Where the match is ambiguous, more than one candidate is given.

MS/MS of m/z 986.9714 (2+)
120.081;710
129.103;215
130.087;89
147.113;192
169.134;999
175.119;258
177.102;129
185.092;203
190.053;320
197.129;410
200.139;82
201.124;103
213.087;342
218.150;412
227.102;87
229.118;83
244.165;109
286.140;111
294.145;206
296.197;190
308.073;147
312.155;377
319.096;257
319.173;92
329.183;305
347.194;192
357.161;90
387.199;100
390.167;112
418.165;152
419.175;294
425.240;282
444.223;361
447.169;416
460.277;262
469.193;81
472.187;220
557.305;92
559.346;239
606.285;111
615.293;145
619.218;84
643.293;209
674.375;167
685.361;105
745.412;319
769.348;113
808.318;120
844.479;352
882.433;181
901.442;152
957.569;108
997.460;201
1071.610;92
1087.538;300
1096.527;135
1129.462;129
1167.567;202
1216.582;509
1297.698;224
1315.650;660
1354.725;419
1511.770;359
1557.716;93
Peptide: DPVC(cam)M(ox)GPENIVADVLEAK
Probability: 0.99
Modified residues: carbamidomethylation on C4 and oxidation on M5
Calculated monoisotopic mass: 1971.9282 Da
Precursor error: +0.0 ppm
Cleavages seen: 15 of 17
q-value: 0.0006
From protein: Inosine-5'-monophosphate dehydrogenase (LOC118263464, A0A2H1UZU7)
Protein positions: 112-129
Organism: Spodoptera frugiperda
Observed mass: 1971.928 Da
Stretches of unproven order: D1-P2, P7-E8
Fragment annotation:
129.103 y1-H2O
130.087 y1-NH3
147.113 y1
185.092 a2
200.139 y2-H2O
201.124 y2-NH3
213.087 b2
218.150 y2
286.140 internal-VAD
294.145 b3-H2O
312.155 b3
329.183 y3-H2O
347.194 y3
357.161 internal-PVC(cam)
460.277 y4
472.187 b4
559.346 y5
619.218 b5
674.375 y6
745.412 y7
844.479 y8
957.569 y9
1071.610 y10
1129.462 b10
1297.698 y12
1354.725 y13

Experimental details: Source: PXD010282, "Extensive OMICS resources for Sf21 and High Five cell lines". Organisms in this study: Spodoptera frugiperda and Trichoplusia ni. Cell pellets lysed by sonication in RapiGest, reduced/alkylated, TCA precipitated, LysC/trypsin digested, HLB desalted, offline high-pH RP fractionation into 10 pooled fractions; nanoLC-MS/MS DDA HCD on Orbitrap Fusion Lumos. Sample details: strain: Sf21; material: cells; extract: tryptic peptides, high pH reversed-phase prefractionated; method: MaxQuant Andromeda peak list, HCD FTMS. The sample was digested using trypsin. Where isotope peaks gave a fragment's charge, it was converted to its singly charged m/z.